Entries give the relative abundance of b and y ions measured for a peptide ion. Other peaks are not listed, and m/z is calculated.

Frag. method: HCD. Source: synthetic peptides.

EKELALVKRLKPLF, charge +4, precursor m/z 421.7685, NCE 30
  500.837	100 <y8++>
  557.379	97 <y9++>
  166.086	60 <y1>
  592.898	42 <y10++>
  451.303	29 <y7++>
  376.223	20 <y3>
  371.922	13 <y9+++>
  387.187	9 <b3>
  500.271	8 <b4>
  258.145	7 <b2>
  571.309	7 <b5>
  395.601	6 <y10+++>
  506.996	6 <b13+++>
  279.170	5 <y2>
  334.227	4 <y8+++>
  901.598	4 <y7>
  519.008	3 <y13+++>
  649.440	3 <y11++>
  504.318	2 <y4>
  713.961	2 <y12++>
  773.503	2 <y6>
  1000.667	2 <y8>
  433.295	1 <y11+++>
  469.301	1 <b12+++>

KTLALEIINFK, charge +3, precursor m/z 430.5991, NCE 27
  521.308	100 <y4>
  414.271	76 <b4>
  634.392	74 <y5>
  527.355	59 <b5>
  408.224	57 <y3>
  656.398	53 <b6>
  763.435	30 <y6>
  294.181	28 <y2>
  317.700	10 <y5++>
  769.482	10 <b7>
  147.113	7 <y1>
  261.158	6 <y4++>
  343.234	6 <b3>
  230.150	4 <b2>
  328.703	1 <b6++>
  876.519	1 <y7>

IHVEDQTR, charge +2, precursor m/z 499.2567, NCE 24
  747.363	100 <y6>
  442.715	86 <y7++>
  251.150	58 <b2>
  648.295	30 <y5>
  350.219	16 <b3>
  404.225	7 <y3>
  519.252	5 <y4>
  594.288	3 <b5>
  479.261	2 <b4>
  884.422	2 <y7>
  175.119	1 <y1>

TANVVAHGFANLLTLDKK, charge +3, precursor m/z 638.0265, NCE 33
  173.092	100 <b2>
  870.494	98 <y16++>
  604.366	93 <y5>
  275.208	83 <y2>
  763.938	79 <y14++>
  678.885	76 <y12++>
  717.451	65 <y6>
  714.404	56 <y13++>
  287.135	53 <b3>
  1219.704	50 <y11>
  1082.538	43 <b11>
  147.113	42 <y1>
  813.472	42 <y15++>
  390.235	28 <y3>
  386.203	25 <b4>
  503.319	25 <y4>
  906.012	20 <y17++>
  1015.615	17 <y9>
  1356.763	17 <y12>
  1195.622	15 <b12>
  830.535	14 <y7>
  944.578	14 <y8>
  1162.683	13 <y10>
  1427.801	13 <y13>
  968.495	12 <b10>
  610.356	11 <y11++>
  819.436	11 <b16++>
  541.773	10 <b11++>
  485.272	7 <b5>
  693.368	7 <b7>
  705.380	7 <b14++>
  750.389	7 <b8>
  359.229	5 <y6++>
  472.792	3 <y8++>
  484.751	3 <b10++>
  508.311	3 <y9++>